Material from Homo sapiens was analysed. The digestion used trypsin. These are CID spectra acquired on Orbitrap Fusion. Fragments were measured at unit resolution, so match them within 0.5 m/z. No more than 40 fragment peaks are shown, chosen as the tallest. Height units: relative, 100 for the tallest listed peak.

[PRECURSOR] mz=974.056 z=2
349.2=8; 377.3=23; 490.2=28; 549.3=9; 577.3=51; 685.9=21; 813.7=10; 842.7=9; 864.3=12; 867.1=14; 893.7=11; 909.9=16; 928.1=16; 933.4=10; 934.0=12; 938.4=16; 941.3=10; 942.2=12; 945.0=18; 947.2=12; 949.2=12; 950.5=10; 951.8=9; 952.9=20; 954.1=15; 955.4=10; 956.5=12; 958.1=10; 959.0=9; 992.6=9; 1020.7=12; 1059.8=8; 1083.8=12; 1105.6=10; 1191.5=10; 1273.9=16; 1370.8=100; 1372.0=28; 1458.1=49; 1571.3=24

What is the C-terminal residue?
Residue: arginine (R).

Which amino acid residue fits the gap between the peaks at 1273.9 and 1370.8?
Delta = 96.9; match: proline (P) (residue mass 97.1).

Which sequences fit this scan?
[+229.1629]-FLSPPALQGYVAWLR (99%)

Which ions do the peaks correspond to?
349.2 (a1), 377.3 (b1), 490.2 (b2), 549.3 (a3), 577.3 (b3), 685.9 (y12 2+), 842.7 (b6), 864.3 (y7), 955.4 (b7), 992.6 (y8), 1083.8 (b8), 1105.6 (y9), 1273.9 (y11), 1370.8 (y12), 1372.0 (y12 13C), 1458.1 (y13)

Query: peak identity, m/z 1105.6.
The signal at m/z 1105.6 is annotated y9: the last 9 residues (LQGYVAWLR), charge 1+.

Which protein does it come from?
Myb-binding protein 1A (MYBBP1A, Q9BQG0), residues 397 to 411.

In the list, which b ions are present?
b1, b2, b3, b6, b7 and b8.

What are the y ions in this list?
y7, y8, y9, y11, y12 and y13.